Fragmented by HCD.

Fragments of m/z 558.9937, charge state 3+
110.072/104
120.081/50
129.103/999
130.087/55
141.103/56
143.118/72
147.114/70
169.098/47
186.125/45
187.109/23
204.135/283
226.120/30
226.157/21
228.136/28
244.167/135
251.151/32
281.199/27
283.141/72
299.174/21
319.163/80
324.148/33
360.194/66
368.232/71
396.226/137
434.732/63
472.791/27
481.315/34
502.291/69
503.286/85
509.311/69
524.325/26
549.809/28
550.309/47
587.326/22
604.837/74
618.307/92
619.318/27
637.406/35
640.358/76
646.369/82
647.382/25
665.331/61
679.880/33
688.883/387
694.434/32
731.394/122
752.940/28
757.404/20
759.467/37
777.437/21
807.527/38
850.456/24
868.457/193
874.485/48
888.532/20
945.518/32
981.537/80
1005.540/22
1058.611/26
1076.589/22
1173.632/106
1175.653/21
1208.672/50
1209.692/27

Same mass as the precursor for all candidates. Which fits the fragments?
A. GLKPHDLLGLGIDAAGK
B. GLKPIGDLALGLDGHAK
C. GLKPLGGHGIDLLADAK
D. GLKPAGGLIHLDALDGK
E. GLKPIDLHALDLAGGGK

Answer: D
Ion types: b and y; matched: 5 for A, 4 for B, 4 for C, 17 for D and 7 for E.

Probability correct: 99%
Annotated peaks: 147.114 is y1, 204.135 is y2, 319.163 is y3, 503.286 is y5, 618.307 is y6, 731.394 is y7, 868.457 is y8, 434.732 is y8²⁺, 981.537 is y9, 1208.672 is y12, 604.837 is y12²⁺, 640.358 is y13²⁺, 688.883 is y14²⁺, 752.940 is y15²⁺, 502.291 is y15³⁺, 524.325 is b6, 694.434 is b8, 472.791 is b10²⁺, 129.103 is y1-H2O, 130.087 is y1-NH3, 186.125 is y2-H2O, 187.109 is y2-NH3, 850.456 is y8-H2O, 679.880 is y14-H2O²⁺, 281.199 is b3-H2O, 141.103 is b3-H2O²⁺, 143.118 is a2, 169.098 is internal PA, 226.120 is internal PAG, 226.157 is internal KP, 228.136 is internal GGL, 251.151 is internal IH, 283.141 is internal PAGG, 299.174 is internal AGGL, 396.226 is internal PAGGL, 509.311 is internal PAGGLI, 110.072 is imm. H